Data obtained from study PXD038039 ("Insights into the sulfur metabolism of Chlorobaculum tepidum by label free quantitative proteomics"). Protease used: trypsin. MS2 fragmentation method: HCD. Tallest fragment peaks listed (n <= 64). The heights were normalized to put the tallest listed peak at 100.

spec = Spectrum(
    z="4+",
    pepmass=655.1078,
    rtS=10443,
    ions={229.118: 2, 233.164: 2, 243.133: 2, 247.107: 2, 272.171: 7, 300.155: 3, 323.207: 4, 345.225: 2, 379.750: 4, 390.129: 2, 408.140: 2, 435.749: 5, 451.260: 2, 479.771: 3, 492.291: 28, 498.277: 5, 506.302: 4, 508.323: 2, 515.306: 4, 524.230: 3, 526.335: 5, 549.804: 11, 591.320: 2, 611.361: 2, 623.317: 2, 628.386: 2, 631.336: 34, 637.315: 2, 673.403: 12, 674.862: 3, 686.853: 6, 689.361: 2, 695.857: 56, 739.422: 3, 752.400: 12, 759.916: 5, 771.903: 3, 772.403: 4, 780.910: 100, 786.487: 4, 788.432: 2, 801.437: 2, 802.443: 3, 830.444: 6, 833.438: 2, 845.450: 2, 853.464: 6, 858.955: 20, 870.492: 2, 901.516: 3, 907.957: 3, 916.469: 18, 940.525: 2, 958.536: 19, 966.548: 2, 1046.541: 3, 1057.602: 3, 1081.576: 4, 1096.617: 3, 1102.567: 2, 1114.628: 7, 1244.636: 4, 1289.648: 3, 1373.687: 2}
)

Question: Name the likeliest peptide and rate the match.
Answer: VGLKQFLDGVGIEYDINQISRPR, confident, 99%

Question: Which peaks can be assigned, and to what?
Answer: 229.118 (internal LD); 243.133 (internal IE); 272.171 (y2); 300.155 (internal GIE); 390.129 (internal EYD-18); 408.140 (internal EYD); 435.749 (y7^2); 451.260 (b8^2); 479.771 (b9^2); 492.291 (y8^2); 498.277 (y4-17); 508.323 (b5-18); 515.306 (y4); 526.335 (b5); 549.804 (y9^2); 611.361 (y5-17); 628.386 (y5); 631.336 (y10^2); 673.403 (b6); 686.853 (y11-18^2); 695.857 (y11^2); 739.422 (y6-17); 752.400 (y12^2); 771.903 (y13-18^2); 772.403 (y13-17^2); 780.910 (y13^2); 786.487 (b7); 830.444 (y14^2); 853.464 (y7-17); 858.955 (y15^2); 870.492 (y7); 901.516 (b8); 907.957 (y16-17^2); 916.469 (y16^2); 940.525 (b9-18); 958.536 (b9); 966.548 (y8-17); 1046.541 (y18^2); 1057.602 (b10); 1081.576 (y9-17); 1096.617 (b11-18); 1114.628 (b11); 1244.636 (y10-17); 1373.687 (y11-17)

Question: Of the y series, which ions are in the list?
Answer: y2, y4, y5, y7, y8, y9, y10, y11, y12, y13, y14, y15, y16 and y18.